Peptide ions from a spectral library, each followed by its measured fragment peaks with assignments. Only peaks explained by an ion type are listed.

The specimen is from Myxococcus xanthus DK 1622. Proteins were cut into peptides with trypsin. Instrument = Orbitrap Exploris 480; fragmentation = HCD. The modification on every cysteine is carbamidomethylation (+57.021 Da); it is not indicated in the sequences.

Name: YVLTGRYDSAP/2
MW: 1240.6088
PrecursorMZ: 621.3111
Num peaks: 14
263.139 48 b2
376.224 3 b3
519.251 3 b9-H2O^2+
765.353 18 y7
836.427 4 b7-NH3
866.400 45 y8
961.477 7 y9-H2O
968.490 8 b8
979.485 100 y9
1055.517 20 b9
1078.560 7 y10
1098.558 28 a10
1108.540 4 b10-H2O
1126.553 52 b10
Match probability: 99%

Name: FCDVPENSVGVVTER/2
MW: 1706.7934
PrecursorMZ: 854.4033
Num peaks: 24
276.065 7 int(CD)
280.112 3 a2
304.161 1 y2
308.106 20 b2
341.145 2 int(PEN)
375.133 6 int(CDV)
405.208 4 y3
423.134 64 b3
494.207 18 a4
504.277 6 y4
522.202 11 b4
585.292 1 y11-NH3^2+
593.808 9 y11^2+
603.341 1 y5
643.345 2 y12^2+
660.368 9 y6
759.438 4 y7
846.474 5 y8
960.510 5 y9
1089.553 4 y10
1169.580 3 y11-NH3
1186.607 100 y11
1285.671 3 y12
1400.701 9 y13
Match probability: 99%

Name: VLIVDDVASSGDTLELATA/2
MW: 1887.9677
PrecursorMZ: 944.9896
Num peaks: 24
262.137 19 y3
326.244 100 b3
330.129 18 int(VDD)
344.182 14 int(TLE)
357.215 22 y4-H2O
397.320 13 a4
425.314 29 b4
443.215 21 int(IVDD)
540.340 16 b5
655.370 74 b6
754.436 64 b7
825.475 51 b8
872.435 16 y9-H2O
912.513 23 b9
959.458 24 y10-H2O
981.518 23 b10-H2O
1046.509 28 y11-H2O
1117.544 40 y12-H2O
1171.577 21 b12
1254.630 35 b13-H2O
1272.636 43 b13
1385.722 14 b14
1496.754 20 b15-H2O
1514.774 33 b15
Match probability: 99%

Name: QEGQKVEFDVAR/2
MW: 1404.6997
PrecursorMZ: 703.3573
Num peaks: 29
258.109 3 b2
297.119 1 b3-H2O
315.130 5 b3
345.224 13 y3
425.177 3 b4-H2O
426.159 3 b4-NH3
443.185 2 b4
460.252 2 y4
482.267 4 y8^2+
553.274 2 b5-H2O
554.259 1 b5-NH3
566.295 1 y10-NH3^2+
574.807 8 y10^2+
607.320 6 y5
630.321 1 y11-H2O^2+
639.328 3 y11^2+
653.326 5 b6-NH3
670.351 1 b6
694.352 55 prec-H2O^2+
694.847 100 prec-NH3^2+
736.362 19 y6
782.367 2 b7-NH3
835.431 20 y7
963.526 10 y8
1043.478 2 b9-H2O
1044.470 3 b9-NH3
1061.493 1 b9
1091.585 2 y9
1148.606 9 y10
Match probability: 99%

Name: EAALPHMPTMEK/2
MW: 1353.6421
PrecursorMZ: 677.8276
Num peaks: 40
254.114 15 b3-H2O
258.145 5 y2-H2O
272.124 59 b3
276.156 5 y2
357.214 8 a4
366.159 4 int(PHM)
367.200 2 b4-H2O
385.208 5 b4
407.196 3 y3
437.202 11 y7^2+
459.191 2 int(PTME)
476.723 2 y8-H2O^2+
485.728 52 y8^2+
508.245 1 y4
542.270 7 y9^2+
564.258 2 int(PHMPT)
577.789 5 y10^2+
587.285 2 y5-H2O
601.307 3 b6-H2O
605.297 33 y5
613.307 3 y11^2+
619.320 3 b6
668.823 22 prec-H2O^2+
695.302 4 int(PHMPTM)
718.330 2 y6-H2O
722.367 2 a7
732.347 4 b7-H2O
736.337 19 y6
750.359 6 b7
873.397 10 y7
930.455 2 b9-H2O
948.463 1 b9
952.438 5 y8-H2O
970.449 100 y8
1061.493 2 b10-H2O
1079.505 3 b10
1083.538 5 y9
1154.569 5 y10
1190.534 2 b11-H2O
1208.544 4 b11
Match probability: 99%

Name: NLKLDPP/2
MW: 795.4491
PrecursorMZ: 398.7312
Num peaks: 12
292.673 7 b5^2+
339.204 31 b3-NH3
356.231 6 b3
451.305 6 b4-H2O
469.314 14 b4
470.297 10 int(LKLD)
566.331 11 b5-H2O
567.312 18 b5-NH3
569.330 26 y5
584.341 100 b5
681.394 18 b6
682.408 10 y6
Match probability: 99%